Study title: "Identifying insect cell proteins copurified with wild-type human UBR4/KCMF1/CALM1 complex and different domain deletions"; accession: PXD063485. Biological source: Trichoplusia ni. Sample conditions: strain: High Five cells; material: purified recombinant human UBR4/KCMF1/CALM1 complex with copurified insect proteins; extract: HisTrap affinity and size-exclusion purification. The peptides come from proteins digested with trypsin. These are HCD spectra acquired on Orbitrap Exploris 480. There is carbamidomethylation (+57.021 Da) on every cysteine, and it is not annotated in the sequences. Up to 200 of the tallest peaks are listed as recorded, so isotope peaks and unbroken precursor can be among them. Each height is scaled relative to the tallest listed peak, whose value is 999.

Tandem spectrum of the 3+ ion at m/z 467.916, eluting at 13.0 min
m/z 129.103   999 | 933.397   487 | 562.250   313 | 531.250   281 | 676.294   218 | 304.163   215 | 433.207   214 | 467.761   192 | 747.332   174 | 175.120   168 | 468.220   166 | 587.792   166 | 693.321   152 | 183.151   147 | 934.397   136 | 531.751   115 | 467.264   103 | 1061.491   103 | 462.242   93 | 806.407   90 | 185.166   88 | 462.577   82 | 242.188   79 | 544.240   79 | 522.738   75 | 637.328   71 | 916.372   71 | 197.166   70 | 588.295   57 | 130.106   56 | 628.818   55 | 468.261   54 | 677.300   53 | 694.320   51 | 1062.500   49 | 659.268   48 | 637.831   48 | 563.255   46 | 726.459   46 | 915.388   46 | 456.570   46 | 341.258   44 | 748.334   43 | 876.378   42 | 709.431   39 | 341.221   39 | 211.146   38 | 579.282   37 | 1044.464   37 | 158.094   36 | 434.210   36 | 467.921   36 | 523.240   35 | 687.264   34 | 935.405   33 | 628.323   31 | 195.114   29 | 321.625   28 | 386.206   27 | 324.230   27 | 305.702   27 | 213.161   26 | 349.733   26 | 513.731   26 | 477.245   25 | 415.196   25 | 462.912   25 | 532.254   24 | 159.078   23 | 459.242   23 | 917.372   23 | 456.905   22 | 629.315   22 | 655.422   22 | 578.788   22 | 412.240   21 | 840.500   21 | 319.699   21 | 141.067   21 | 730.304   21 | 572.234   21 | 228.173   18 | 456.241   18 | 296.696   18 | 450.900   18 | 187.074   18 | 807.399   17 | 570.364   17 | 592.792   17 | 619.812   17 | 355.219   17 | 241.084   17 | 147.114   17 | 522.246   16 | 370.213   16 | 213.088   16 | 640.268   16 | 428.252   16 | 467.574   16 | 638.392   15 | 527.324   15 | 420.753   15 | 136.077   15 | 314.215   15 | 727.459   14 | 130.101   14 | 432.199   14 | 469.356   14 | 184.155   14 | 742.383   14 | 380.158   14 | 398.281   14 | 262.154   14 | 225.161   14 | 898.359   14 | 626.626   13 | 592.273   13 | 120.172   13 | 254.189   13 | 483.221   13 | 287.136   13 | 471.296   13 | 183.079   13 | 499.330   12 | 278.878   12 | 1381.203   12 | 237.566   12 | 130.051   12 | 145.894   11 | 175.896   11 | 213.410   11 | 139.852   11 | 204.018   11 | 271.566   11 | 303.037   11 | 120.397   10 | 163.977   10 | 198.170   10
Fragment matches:
- y1 +R, 175.120
- y2 +E, 304.163
- y3 +E, 433.207
- y4 +E, 562.250
- y5 +N, 676.294
- y6 +A, 747.332
- y7 +E, 876.378
- y8 +G, 933.397
- y9 +K, 1061.491
- y9 2+, 531.250
- y10 2+ +L, 587.792
- y11 2+ +V, 637.328
- b2 +KV, 228.173
- b3 +L, 341.258
- b6 +KGE, 655.422
- b7 +A, 726.459
- b8 +N, 840.500
- b8 2+, 420.753
- y1-NH3, 158.094
- y2-NH3, 287.136
- y3-H2O, 415.196
- y4-H2O, 544.240
- y5-NH3, 659.268
- y6-NH3, 730.304
- y8-H2O, 915.388
- y8-NH3, 916.372
- y9-NH3, 1044.464
- y9-H2O 2+, 522.246
- y9-NH3 2+, 522.738
- y10-H2O 2+, 578.788
- y10-NH3 2+, 579.282
- y11-H2O 2+, 628.323
- y11-NH3 2+, 628.818
- b2-NH3, 211.146
- b3-NH3, 324.230
- b6-NH3, 638.392
- b6-NH3 2+, 319.699
- b7-NH3, 709.431
- b7-NH3 2+, 355.219
- b8-NH3 2+, 412.240
- prec-NH3 3+, 462.242
- prec 3+, 467.921
- internal GE-CO, 159.078
- internal VL-CO, 185.166
- internal GE, 187.074
- internal VL, 213.161
- internal LK, 242.188
- internal KGEA, 386.206
- internal VLKG, 398.281
- internal LKGE, 428.252
- y3 isotope, 434.210
- prec-NH3 3+ isotope, 462.577
- prec-NH3 3+ 2nd isotope, 462.912
- y9-NH3 2+ isotope, 523.240
- y9 2+ isotope, 531.751
- y9 2+ 2nd isotope, 532.254
- y4 isotope, 563.255
- y10 2+ isotope, 588.295
- y11-NH3 2+ isotope, 629.315
- y11 2+ isotope, 637.831
- y5 isotope, 677.300
- b7 isotope, 727.459
- y6 isotope, 748.334
- y8-NH3 isotope, 917.372
- y8 isotope, 934.397
- y8 2nd isotope, 935.405
- y9 isotope, 1062.500
Top candidate: KVLKGEANEEER (99%)
Formula: C58H100N18O22
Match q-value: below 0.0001
Protein match: 60S ribosomal protein L13 (LOC113497028, A0A7E5VV98)
Protein positions: 131-142
Organism: Trichoplusia ni
Neutral mass: 1400.726 Da
Order taken from the database: none